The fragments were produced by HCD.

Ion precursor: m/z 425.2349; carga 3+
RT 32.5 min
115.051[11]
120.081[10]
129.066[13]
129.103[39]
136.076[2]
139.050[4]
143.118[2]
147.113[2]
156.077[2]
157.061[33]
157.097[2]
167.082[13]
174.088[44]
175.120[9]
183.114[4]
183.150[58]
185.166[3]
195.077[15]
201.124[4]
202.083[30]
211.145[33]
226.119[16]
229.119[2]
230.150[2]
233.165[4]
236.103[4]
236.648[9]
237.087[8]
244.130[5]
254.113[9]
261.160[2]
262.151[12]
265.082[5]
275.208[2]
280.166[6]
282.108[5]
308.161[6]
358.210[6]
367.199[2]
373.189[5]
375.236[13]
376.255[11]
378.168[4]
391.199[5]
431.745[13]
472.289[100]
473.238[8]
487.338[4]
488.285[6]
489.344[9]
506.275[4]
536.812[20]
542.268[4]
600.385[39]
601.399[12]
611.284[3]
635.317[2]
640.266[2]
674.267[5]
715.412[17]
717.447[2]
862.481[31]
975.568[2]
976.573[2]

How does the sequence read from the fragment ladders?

The 3+ precursor ion, m/z 425.2349, has neutral mass 1272.683 Da.

y series, reading in from the C-terminus, initial value water plus a proton (19.018):
y1 175.120: +156.102 = R
y2 262.151: +87.031 = S
y3 375.236: +113.085 = L/I
y4 472.289: +97.053 = P
y5 600.385: +128.096 = K
y6 715.412: +115.027 = D
y7 862.481: +147.069 = F
y8 975.568: +113.087 = L/I
The whole peptide (MH+) lies 298.12 above the last y ion, matching an unread stretch

What the steps support is [298.12 Da]LFDKPLSR; they leave the rest open. Mass does not tell L from I, so L stands for either.

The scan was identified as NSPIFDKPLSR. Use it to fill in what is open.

The gap of 298.12 is NSP, calculated 298.128.
Total: 1272.683 Da calculated, 1272.683 Da from the precursor.

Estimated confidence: secure
Matched peaks:
mz,ion
175.120,y1
262.151,y2
375.236,y3
472.289,y4
236.648,y4++
600.385,y5
715.412,y6
358.210,y6++
862.481,y7
431.745,y7++
975.568,y8
488.285,y8++
536.812,y9++
202.083,b2
282.108,b3-NH3
542.268,b5-NH3
174.088,a2
183.114,int LS-H2O
183.150,int PI-CO
201.124,int LS
211.145,int PI
233.165,int IF-CO
244.130,int DK
261.160,int IF
391.199,int FDK
473.238,int PIFD
120.081,immonium F
976.573,y8 13C